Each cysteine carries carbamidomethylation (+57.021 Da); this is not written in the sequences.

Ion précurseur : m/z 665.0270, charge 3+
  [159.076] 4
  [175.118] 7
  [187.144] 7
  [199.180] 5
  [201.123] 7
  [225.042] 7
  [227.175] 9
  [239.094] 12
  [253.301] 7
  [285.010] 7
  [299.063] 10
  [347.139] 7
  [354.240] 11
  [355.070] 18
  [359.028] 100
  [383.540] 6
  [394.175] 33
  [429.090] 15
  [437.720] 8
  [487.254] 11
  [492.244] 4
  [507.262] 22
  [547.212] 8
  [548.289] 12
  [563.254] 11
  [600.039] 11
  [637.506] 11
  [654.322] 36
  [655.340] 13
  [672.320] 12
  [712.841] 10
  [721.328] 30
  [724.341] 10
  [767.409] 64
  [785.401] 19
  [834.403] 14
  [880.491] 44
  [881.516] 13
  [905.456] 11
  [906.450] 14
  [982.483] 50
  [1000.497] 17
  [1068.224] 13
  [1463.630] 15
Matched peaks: 394.175 y3; 507.262 y4; 654.322 y5; 767.409 y6; 880.491 y7; 672.320 b6; 785.401 b7; 1000.497 b9; 982.483 b9-H2O; 492.244 b9-NH3++; 548.289 b10-H2O++; 199.180 int LL-CO; 201.123 int SL; 227.175 int LL
Assignment: LGEKEDIQSLLIFLCSK
Confidence in the match: near certain
Mods: only the fixed ones
Elemental formula: C89H149N21O28S
Theoretical neutral mass: 1992.0602 Da
Precursor error: -0.5 ppm
Explained intensity: 44%
From protein: Uncharacterized protein (CAALFM_C104460CA, Q59RC4)
Location: 228-244
Organism: Candida albicans
Observed mass: 1992.059 Da

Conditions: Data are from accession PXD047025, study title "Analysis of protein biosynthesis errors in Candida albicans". The sample comes from Candida albicans. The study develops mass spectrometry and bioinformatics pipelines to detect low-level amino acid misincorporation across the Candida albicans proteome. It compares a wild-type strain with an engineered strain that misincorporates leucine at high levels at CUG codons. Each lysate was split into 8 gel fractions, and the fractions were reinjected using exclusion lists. Experimental condition: strain: T0; genotype: wild type; material: cells; medium: YPD; time: exponential phase (OD 1.0-1.5). Digest: trypsin. Instrument of acquisition: Q Exactive.